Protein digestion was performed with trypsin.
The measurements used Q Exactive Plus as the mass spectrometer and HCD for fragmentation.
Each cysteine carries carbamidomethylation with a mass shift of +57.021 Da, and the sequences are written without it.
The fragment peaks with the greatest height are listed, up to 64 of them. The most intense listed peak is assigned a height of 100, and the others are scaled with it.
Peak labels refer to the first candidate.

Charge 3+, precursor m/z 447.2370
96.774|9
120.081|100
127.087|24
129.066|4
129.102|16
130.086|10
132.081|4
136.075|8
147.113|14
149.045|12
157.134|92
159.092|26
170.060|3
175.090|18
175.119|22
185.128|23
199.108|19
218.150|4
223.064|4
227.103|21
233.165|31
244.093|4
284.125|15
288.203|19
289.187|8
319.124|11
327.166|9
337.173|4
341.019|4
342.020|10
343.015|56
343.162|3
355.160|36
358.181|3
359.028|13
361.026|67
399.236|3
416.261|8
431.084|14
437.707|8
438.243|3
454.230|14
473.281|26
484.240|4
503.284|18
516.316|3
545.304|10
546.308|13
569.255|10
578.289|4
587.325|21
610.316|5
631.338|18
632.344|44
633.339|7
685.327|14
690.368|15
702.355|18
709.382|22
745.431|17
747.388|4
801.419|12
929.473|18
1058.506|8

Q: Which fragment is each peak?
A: [(175.119, "y1 +R"), (288.203, "y2 +L"), (416.261, "y3 +Q"), (473.281, "y4 +G"), (587.325, "y5 +N"), (702.355, "y6 +D"), (801.419, "y7 +V"), (929.473, "y9 +GA"), (578.289, "y11(2+) +PE"), (185.128, "b2 +AI"), (399.236, "y3-NH3"), (685.327, "y6-NH3"), (343.162, "y6-NH3(2+)"), (157.134, "a2"), (284.125, "PEG internal"), (355.160, "PEGA internal"), (454.230, "PEGAV internal"), (569.255, "PEGAVD internal")]

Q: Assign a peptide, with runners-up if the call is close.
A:
* AIPEGAVDNGQLR 99%

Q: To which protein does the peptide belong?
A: Ketol-acid reductoisomerase (NADP(+)) (ilvC, P05793, Escherichia coli), residues 447 to 459.

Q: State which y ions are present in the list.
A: y1, y2, y3, y4, y5, y6, y7, y9 and y11.